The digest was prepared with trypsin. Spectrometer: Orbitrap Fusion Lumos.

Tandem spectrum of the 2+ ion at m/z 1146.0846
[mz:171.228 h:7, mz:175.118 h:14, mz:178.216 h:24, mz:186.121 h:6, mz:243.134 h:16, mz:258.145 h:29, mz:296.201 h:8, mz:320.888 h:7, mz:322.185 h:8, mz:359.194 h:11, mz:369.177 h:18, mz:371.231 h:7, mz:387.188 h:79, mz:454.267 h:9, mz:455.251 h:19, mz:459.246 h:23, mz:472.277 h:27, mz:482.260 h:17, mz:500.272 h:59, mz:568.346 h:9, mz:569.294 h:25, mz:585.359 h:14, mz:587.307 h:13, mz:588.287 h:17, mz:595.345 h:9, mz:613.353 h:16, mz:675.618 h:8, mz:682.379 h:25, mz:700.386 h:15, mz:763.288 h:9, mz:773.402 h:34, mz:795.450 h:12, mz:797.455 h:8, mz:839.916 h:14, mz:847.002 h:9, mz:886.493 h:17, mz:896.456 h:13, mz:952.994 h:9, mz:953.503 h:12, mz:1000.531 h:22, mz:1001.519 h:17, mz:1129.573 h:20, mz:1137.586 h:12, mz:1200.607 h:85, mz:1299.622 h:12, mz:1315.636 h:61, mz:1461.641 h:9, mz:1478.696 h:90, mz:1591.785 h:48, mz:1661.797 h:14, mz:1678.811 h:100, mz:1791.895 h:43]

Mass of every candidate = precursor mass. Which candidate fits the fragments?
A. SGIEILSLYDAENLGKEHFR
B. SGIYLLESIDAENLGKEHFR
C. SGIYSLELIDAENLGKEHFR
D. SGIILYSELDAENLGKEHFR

SGIEILSLYDAENLGKEHFR, candidate A. The number of matched b and y ions is 22 for A, 11 for B, 11 for C and 12 for D.

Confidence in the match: very strong, 99%
What each peak is: 1678.811 (y14+); 1478.696 (y12+); 1200.607 (y10+); 387.188 (b4+); 1315.636 (y11+); 500.272 (b5+); 1591.785 (y13+); 1791.895 (y15+); 773.402 (y6+); 258.145 (b3+); 472.277 (a5+); 682.379 (b7-H2O+); 459.246 (y3+); 1000.531 (y8+); 1129.573 (y9+); 369.177 (b4-H2O+); 588.287 (y4+); 482.260 (b5-H2O+); 886.493 (y7+); 243.134 (IE internal); 613.353 (b6+); 700.386 (b7+); 175.118 (y1+); 585.359 (a6+); 839.916 (y14++); 1661.797 (y14-NH3+); 896.456 (y15++); 953.503 (y16++ iso1); 359.194 (a4+); 952.994 (y16++); 595.345 (b6-H2O+); 322.185 (y2+)